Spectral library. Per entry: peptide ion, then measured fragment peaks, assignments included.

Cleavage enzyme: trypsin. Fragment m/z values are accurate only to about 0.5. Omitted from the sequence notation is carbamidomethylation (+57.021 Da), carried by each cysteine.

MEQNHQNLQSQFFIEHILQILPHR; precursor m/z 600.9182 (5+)
84.1	190	?
86.1	440	imm(L/I)
86.1	123	?
101.1	209	?
104.1	192	imm(M)
110.1	691	imm(H)
120.1	671	imm(F)
175.1	355	y1
181.1	87	?
188.1	104	?
199.1	104	?
216.1	121	?
221.1	109	?
223.2	123	?
233.1	108	a2
235.1	121	?
235.1	499	?
240.1	87	?
242.2	87	?
249.1	209	?
251.2	87	?
252.1	91	?
252.2	148	?
262.2	196	?
267.1	123	?
267.1	175	?
267.2	210	?
278.1	92	?
295.2	156	y2-NH3
309.1	104	?
312.2	175	y2
318.2	87	?
345.1	108	?
346.1	137	?
346.2	104	?
349.2	91	?
362.1	91	?
362.2	160	?
363.2	126	?
380.2	219	?
380.2	140	?
392.2	288	y3-NH3
409.2	213	?
409.2	999	y3
440.7	79	?
447.2	87	?
463.2	140	?
467.3	87	?
473.2	87	?
474.2	126	?
480.3	173	?
481.2	87	?
491.2	174	?
493.3	87	?
493.3	113	?
501.2	251	?
523.3	91	?
527.3	74	?
531.3	156	?
562.3	74	b9 2+
570.2	87	?
606.3	87	?
610.2	69	?
610.2	106	?
635.4	106	y5
638.3	140	?
639.2	139	?
640.3	173	b5
641.2	74	b5 13C
655.3	131	?
674.3	122	?
717.3	91	?
733.3	70	?
734.3	69	?
734.4	87	?
734.4	92	b12-H2O 2+
739.3	69	?
743.3	69	b12 2+
751.3	104	b6-NH3
757.4	78	?
763.5	121	y6
768.3	121	b6
854.4	74	a7
863.4	78	?
876.5	286	y7
881.4	200	?
882.3	156	?
882.4	57	b7
900.5	57	?
918.6	52	?
967.4	69	a8
976.4	52	?
989.6	288	y8
993.5	122	?
995.4	91	b8
1117.5	52	y18 2+
1126.7	87	y9
1208.5	122	?
1356.6	57	?
1457.6	87	?
Est. probability: 0.99